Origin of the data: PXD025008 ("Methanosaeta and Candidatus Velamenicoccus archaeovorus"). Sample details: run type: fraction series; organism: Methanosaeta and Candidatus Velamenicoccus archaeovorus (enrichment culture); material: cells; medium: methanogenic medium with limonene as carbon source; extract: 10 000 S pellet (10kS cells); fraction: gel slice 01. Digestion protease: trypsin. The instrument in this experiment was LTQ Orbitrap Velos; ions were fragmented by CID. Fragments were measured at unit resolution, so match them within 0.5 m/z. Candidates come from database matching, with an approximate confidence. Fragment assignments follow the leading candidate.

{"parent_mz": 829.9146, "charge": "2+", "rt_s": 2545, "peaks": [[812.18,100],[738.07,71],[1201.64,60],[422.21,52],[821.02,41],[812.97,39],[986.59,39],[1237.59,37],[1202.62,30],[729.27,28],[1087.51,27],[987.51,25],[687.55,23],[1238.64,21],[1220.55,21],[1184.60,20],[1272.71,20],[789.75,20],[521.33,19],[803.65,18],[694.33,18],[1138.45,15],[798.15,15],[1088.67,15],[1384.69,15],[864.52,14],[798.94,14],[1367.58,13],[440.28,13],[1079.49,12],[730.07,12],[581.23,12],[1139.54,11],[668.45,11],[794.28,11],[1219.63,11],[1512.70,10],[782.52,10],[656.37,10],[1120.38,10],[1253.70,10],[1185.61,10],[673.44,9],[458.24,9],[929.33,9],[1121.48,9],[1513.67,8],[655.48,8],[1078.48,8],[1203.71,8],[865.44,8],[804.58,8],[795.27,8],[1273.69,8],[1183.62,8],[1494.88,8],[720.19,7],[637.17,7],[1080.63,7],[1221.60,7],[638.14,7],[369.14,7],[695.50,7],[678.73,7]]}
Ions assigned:
  369.14 b4-H2O
  422.21 y3
  440.28 b5-H2O
  458.24 b5
  521.33 y4
  637.17 y11(2+)
  656.37 b7-NH3
  668.45 y5
  673.44 b7
  687.55 y12(2+)
  738.07 y13(2+)
  782.52 y6
  821.02 parent-H2O(2+)
  929.33 y7
  986.59 y8
  987.51 y8+i
  1087.51 y9
  1088.67 y9+i
  1138.45 b11
  1139.54 b11+i
  1183.62 y10-H2O
  1184.60 y10-NH3
  1185.61 y10-NH3+i
  1201.64 y10
  1202.62 y10+i
  1219.63 b12-H2O
  1220.55 b12-NH3
  1221.60 b12-NH3+i
  1237.59 b12
  1238.64 b12+i
  1272.71 y11
  1273.69 y11+i
  1367.58 b13-NH3
  1384.69 b13
  1494.88 b14-H2O
  1512.70 b14
  1513.67 b14+i
Assignment: AITTANTGM[Oxidation]NFVFQK - 0.99
Molecular formula: C73H115N19O23S
Mass error: +0.8 ppm
Bonds covered: 13 of 14
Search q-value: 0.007
Peptide ends: one end was not made by the enzyme